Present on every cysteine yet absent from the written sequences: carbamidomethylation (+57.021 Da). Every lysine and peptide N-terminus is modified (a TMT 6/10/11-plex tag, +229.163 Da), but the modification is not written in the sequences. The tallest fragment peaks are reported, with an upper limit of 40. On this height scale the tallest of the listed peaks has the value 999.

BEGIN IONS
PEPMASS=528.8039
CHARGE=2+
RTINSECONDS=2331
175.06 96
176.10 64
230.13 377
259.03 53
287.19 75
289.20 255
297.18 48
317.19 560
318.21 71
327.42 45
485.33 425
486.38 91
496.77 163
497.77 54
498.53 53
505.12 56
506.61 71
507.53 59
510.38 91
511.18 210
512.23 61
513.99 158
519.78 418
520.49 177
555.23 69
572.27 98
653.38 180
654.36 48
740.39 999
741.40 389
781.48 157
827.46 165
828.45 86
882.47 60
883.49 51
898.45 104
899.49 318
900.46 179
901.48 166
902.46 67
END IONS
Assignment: SPAPAQTR, 98%
Modifications: only the fixed ones
Molecular formula: C42[13C]4H78N13[15N]O14
Theoretical neutral mass: 1055.5926 Da
Matched intensity: 57%
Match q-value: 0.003
From protein: Zinc finger CCCH domain-containing protein 18 (ZC3H18, Q86VM9)
Protein positions: 746-753
Measured neutral mass: 1055.593 Da
Matched peaks: 175.06 (y1), 259.03 (y2-NH3), 289.20 (a1), 317.19 (b1), 485.33 (b3), 486.38 (b3 iso1), 519.78 (precursor-H2O^2), 555.23 (y5-NH3), 572.27 (y5), 653.38 (b5), 654.36 (b5 iso1), 740.39 (y7), 741.40 (y7 iso1), 781.48 (b6), 882.47 (b7)

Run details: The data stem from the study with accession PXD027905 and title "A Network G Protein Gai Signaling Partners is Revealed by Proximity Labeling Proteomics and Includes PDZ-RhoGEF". Organism: Homo sapiens. Digestion of the proteins employed trypsin. MS2 spectra: CID, acquired on Orbitrap Fusion. Fragment m/z values are accurate only to about 0.5.